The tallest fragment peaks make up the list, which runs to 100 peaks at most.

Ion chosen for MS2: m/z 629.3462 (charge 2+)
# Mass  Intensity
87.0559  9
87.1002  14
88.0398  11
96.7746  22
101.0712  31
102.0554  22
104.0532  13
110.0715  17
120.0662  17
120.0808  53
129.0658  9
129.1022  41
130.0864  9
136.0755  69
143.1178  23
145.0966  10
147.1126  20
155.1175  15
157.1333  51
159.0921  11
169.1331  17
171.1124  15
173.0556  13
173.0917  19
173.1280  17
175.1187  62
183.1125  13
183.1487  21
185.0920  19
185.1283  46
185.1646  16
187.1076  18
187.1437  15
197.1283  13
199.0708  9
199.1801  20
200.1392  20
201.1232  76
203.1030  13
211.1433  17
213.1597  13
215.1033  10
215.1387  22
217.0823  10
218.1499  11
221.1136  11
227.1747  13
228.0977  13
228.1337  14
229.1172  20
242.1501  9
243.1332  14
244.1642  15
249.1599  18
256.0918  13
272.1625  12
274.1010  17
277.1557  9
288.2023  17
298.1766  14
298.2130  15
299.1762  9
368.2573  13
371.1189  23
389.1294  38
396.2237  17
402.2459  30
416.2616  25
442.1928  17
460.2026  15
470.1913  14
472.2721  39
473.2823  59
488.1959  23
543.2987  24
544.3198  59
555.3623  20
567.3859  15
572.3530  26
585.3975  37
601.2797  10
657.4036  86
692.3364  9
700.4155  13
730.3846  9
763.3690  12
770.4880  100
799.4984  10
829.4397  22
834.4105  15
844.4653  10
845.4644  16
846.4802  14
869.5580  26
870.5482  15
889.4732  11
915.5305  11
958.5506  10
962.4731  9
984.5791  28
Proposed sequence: DGTDVLLQQLR (confidence 0.99)
Modifications: none; Molecular formula: C53H92N16O19; Matched intensity: 28%; Precursor neutral mass: 1256.678 Da
Ions assigned: 88.04 (a1); 101.07 (Imm-Q); 173.06 (b2); 175.12 (y1); 256.09 (b3-H2O); 274.10 (b3); 288.20 (y2); 371.12 (b4-H2O); 389.13 (b4); 416.26 (y3); 460.20 (a5); 470.19 (b5-H2O); 488.20 (b5); 544.32 (y4); 601.28 (b6); 657.40 (y5); 770.49 (y6); 869.56 (y7); 984.58 (y8)

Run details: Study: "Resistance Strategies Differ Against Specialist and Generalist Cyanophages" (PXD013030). Digestion enzyme: trypsin. The instrument was Q Exactive, and the fragmentation method was HCD.